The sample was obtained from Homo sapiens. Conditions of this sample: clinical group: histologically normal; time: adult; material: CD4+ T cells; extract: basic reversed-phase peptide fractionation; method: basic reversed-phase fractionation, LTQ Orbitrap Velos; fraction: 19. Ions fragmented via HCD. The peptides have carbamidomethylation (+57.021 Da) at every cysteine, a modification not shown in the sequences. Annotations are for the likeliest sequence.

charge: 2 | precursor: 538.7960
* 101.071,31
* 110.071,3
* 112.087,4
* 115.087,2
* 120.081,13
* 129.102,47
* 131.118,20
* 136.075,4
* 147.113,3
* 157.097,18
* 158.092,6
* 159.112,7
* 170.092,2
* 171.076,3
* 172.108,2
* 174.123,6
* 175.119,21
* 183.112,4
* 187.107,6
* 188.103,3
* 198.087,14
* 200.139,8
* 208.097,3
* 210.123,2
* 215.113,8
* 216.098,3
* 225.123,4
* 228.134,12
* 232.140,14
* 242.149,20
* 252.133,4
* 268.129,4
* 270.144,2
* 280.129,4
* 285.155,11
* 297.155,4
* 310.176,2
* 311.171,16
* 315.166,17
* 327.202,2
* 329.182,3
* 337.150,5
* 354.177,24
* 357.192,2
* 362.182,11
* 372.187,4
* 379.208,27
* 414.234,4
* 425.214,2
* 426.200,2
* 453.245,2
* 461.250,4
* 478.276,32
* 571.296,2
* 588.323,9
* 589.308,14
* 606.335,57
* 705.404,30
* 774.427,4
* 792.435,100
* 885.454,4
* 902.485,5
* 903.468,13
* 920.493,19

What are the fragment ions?
175.119 = y_1, 232.140 = y_2, 379.208 = y_3, 478.276 = y_4, 606.335 = y_5, 705.404 = y_6, 792.435 = y_7, 920.493 = y_8, 157.097 = b_1, 285.155 = b_2, 372.187 = b_3, 158.092 = y_1-NH3, 215.113 = y_2-NH3, 362.182 = y_3-NH3, 461.250 = y_4-NH3, 589.308 = y_5-NH3, 774.427 = y_7-H2O, 903.468 = y_8-NH3, 268.129 = b_2-NH3, 354.177 = b_3-H2O, 453.245 = b_4-H2O, 129.102 = a_1, 159.112 = int SV-CO, 187.107 = int SV, 188.103 = int QS-CO, 198.087 = int QS-H2O, 200.139 = int VQ-CO, 216.098 = int QS, 228.134 = int VQ, 297.155 = int QSV-H2O, 315.166 = int QSV, 327.202 = int VQV, 414.234 = int SVQV, 101.071 = imm. Q, 112.087 = imm. R-NH3, 120.081 = imm. F

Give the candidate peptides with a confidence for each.
[Carbamyl]-LQSVQVFGR (99%)

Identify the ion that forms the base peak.
The signal at m/z 792.435 is annotated y_7: the last 7 residues (SVQVFGR), charge 1+.

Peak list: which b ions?
b1, b2 and b3.

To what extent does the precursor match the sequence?
Against the calculated m/z of 538.7960, the error is 0.0 ppm.